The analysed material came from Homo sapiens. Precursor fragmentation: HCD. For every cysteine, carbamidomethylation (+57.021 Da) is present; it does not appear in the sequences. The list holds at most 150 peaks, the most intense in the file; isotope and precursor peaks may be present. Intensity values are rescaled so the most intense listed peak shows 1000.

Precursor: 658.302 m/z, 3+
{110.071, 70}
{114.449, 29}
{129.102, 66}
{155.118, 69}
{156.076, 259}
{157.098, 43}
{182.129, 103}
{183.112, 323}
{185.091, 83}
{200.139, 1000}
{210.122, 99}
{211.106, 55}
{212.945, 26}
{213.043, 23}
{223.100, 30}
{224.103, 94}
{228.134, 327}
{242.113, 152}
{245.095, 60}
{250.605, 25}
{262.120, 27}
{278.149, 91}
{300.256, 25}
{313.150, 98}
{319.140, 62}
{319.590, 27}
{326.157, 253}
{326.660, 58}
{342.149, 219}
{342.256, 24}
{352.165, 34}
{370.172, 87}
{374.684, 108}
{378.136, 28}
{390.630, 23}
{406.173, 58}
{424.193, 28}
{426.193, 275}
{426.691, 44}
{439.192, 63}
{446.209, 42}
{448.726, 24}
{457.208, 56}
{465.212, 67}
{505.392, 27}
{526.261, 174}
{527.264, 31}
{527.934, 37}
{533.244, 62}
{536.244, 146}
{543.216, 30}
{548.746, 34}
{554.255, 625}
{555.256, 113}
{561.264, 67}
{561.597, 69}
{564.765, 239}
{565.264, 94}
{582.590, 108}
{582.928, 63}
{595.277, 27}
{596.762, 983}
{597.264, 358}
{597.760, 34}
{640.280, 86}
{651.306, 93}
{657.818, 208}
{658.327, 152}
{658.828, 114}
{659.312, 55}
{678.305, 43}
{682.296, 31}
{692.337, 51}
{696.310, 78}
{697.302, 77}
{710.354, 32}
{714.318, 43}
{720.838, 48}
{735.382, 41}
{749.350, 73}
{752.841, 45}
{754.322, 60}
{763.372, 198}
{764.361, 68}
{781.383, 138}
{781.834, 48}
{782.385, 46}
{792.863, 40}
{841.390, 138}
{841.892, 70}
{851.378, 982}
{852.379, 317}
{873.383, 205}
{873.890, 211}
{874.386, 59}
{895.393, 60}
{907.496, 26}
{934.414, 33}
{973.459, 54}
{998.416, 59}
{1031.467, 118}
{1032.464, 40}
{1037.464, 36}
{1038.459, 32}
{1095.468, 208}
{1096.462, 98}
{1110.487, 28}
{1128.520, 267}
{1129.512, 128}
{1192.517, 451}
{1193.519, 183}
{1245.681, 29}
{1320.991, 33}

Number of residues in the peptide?
Peptide length = 20 residues.

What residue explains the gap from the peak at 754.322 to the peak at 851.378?
The spacing of 97.056 matches proline (P), whose residue mass is 97.053.

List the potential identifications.
QVPSGPSGAPPM[Oxidation]PGGPHSYH (prob. 0.99)

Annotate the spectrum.
H immonium (110.071), y(1) (156.076), int. PS-CO (157.098), int. PS (185.091), a(2) (200.139), b(2)-H2O (210.122), b(2)-NH3 (211.106), int. PSG-H2O (224.103), b(2) (228.134), int. PSG (242.113), int. PM[Oxidation] (245.095), int. PSGA (313.150), y(2) (319.140), int. PPM[Oxidation] (342.149), y(3) (406.173), y(8)²⁺ (426.193), y(8)²⁺ 13C (426.691), int. PGGPHS (533.244), y(11)-CH4SO²⁺ (564.765), y(11)-CH4SO²⁺ 13C (565.264), y(18)³⁺ (582.590), y(18)³⁺ 13C (582.928), y(11)²⁺ (596.762), y(11)²⁺ 13C (597.264), y(5) (640.280), b(8)-H2O (692.337), y(6) (697.302), b(8) (710.354), y(15)-CH4SO²⁺ (720.838), y(15)²⁺ (752.841), y(7) (754.322), b(9)-H2O (763.372), b(9)-NH3 (764.361), b(9) (781.383), b(9) 13C (782.385), y(18)-CH4SO²⁺ (841.390), y(18)-CH4SO²⁺ 13C (841.892), y(8) (851.378), y(8) 13C (852.379), y(18)²⁺ (873.383), y(18)²⁺ 13C (873.890), y(18)²⁺ 13C2 (874.386), y(9)-CH4SO (934.414), y(9) (998.416), y(10)-CH4SO (1031.467), y(10)-CH4SO 13C (1032.464), y(10) (1095.468), y(10) 13C (1096.462), y(11)-CH4SO (1128.520), y(11) (1192.517), y(11) 13C (1193.519)